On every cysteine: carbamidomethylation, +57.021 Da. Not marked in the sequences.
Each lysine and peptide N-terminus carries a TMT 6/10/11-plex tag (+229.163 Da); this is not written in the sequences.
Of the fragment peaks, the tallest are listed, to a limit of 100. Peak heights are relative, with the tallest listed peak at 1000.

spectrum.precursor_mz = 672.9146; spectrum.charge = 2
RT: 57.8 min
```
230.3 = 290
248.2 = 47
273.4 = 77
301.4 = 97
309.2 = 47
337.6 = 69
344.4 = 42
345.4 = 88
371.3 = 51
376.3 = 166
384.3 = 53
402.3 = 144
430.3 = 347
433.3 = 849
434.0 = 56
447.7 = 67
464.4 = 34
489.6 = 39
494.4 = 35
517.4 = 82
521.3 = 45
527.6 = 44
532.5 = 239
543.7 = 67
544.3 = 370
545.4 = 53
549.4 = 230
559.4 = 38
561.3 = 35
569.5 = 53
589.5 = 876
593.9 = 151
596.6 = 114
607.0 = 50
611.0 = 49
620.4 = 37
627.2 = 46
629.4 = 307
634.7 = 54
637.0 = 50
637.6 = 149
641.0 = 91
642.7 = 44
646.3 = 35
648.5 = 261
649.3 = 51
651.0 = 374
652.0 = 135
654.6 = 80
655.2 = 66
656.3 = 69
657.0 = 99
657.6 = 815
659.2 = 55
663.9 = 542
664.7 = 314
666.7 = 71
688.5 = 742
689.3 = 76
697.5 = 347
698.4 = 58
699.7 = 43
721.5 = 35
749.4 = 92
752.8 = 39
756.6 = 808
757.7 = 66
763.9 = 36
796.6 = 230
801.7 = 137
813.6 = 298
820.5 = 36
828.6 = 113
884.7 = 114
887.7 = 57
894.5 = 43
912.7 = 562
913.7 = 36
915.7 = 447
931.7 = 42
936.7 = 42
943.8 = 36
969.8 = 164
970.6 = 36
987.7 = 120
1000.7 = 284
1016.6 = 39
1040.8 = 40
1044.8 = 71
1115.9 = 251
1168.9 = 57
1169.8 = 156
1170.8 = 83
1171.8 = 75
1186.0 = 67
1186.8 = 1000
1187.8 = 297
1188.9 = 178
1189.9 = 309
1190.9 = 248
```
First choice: AENIVGVGK (0.99)
Mods: only the fixed ones; Elemental formula: C54[13C]8H107N13[15N]2O17; Mass error: -2.4 ppm; Share of listed intensity explained: 49%; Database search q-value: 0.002; Protein: Titin (Ttn, A2ASS6); Position in protein: 25288-25296; Taxon: Mus musculus; Termini: one end was not made by the enzyme; Residues whose order the peaks leave open: none
Annotated peaks: 301.4 [b1], 376.3 [y1], 402.3 [a2], 430.3 [b2], 433.3 [y2], 532.5 [y3], 544.3 [b3], 545.4 [b3 M+1], 589.5 [y4], 657.6 [b4], 663.9 [precursor-H2O++], 688.5 [y5], 756.6 [b5], 757.7 [b5 M+1], 796.6 [b6-NH3], 801.7 [y6], 813.6 [b6], 884.7 [a7], 912.7 [b7], 913.7 [b7 M+1], 915.7 [y7], 969.8 [b8], 970.6 [b8 M+1], 1044.8 [y8]

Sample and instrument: This one is from Mus musculus. Recorded for this sample: strain: Diversity Outbred; material: heart; mixed in run: 10 mice of ages 6, 12 and 18 months, both sexes. Proteins were proteolysed with trypsin. Measured on Orbitrap Fusion (CID). Fragment tolerance: 0.5 m/z.